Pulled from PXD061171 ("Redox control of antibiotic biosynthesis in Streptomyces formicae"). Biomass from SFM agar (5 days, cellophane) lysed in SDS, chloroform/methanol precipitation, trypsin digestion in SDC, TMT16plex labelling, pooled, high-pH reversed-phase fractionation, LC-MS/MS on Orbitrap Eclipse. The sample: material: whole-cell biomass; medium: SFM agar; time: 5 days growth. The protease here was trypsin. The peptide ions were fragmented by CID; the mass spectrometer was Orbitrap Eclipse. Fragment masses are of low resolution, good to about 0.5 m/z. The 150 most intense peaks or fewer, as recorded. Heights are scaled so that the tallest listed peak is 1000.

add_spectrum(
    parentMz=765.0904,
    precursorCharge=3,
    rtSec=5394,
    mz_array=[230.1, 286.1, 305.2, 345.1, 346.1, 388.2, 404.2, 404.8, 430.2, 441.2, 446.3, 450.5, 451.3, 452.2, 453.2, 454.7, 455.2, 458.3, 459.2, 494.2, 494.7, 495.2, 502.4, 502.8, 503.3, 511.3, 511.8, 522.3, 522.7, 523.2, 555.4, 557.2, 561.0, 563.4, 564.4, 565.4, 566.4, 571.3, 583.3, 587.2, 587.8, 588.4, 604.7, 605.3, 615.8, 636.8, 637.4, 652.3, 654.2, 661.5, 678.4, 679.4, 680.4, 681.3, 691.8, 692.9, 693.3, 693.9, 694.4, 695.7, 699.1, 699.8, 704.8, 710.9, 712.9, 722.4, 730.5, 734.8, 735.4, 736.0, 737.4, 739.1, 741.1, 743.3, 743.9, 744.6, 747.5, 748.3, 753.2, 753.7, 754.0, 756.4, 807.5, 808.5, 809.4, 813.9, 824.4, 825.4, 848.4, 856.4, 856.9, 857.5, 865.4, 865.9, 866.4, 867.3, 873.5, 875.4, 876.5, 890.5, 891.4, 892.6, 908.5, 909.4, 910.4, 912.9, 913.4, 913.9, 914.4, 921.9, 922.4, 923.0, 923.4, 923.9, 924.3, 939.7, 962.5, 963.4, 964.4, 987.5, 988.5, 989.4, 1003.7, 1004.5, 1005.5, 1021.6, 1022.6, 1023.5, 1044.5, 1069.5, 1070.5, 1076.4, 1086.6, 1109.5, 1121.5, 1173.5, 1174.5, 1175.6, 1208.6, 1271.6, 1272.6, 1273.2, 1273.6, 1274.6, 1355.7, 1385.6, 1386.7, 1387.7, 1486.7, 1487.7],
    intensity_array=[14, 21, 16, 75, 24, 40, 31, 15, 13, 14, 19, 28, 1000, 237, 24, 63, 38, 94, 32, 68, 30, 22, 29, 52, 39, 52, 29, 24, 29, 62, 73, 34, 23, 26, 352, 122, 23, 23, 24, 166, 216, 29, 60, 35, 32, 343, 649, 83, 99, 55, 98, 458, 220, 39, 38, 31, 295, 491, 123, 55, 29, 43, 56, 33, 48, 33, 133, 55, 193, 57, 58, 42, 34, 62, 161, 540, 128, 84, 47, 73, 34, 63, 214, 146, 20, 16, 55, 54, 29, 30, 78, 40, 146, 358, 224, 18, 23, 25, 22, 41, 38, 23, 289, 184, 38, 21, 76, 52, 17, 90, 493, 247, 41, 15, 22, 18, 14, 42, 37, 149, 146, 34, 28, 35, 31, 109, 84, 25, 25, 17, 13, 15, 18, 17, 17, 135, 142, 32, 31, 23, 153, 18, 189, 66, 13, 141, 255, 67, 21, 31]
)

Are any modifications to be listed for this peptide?
Yes, it carries a TMTpro tag on the N-terminus and a TMTpro tag on K15.

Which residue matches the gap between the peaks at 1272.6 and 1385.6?
The two peaks differ by 113.0; this matches leucine or isoleucine (L/I), residue mass 113.1.

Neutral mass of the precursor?
Subtract 1.00728 from the m/z and multiply the result by 3: 2292.249 Da.

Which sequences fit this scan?
[TMTpro]-YDALGYGEVITQDLK[TMTpro], confident, 99%

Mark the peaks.
451.3 is y_1+ | 452.2 is y_1+ isotope | 555.4 is a_2+ | 564.4 is y_2+ | 565.4 is y_2+ isotope | 583.3 is b_2+ | 587.8 is b_8++ | 636.8 is b_9++ | 654.2 is y_9++ or b_3+ | 679.4 is y_3+ | 680.4 is y_3+ isotope | 693.9 is b_10++ | 743.9 is b_11++ | 807.5 is y_4+ | 824.4 is b_5+ | 865.9 is b_13++ | 890.5 is y_5-H2O+ | 908.5 is y_5+ | 909.4 is y_5+ isotope | 922.4 is b_14++ | 987.5 is b_6+ | 1021.6 is y_6+ | 1022.6 is y_6+ isotope | 1044.5 is b_7+ | 1173.5 is b_8+ | 1272.6 is b_9+ | 1385.6 is b_10+ | 1486.7 is b_11+

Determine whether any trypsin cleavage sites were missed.
Missed cleavages: none.

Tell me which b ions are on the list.
b2, b5, b6, b7, b8, b9, b10, b11, b13 and b14.

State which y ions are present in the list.
y1, y2, y3, y4, y5 and y6.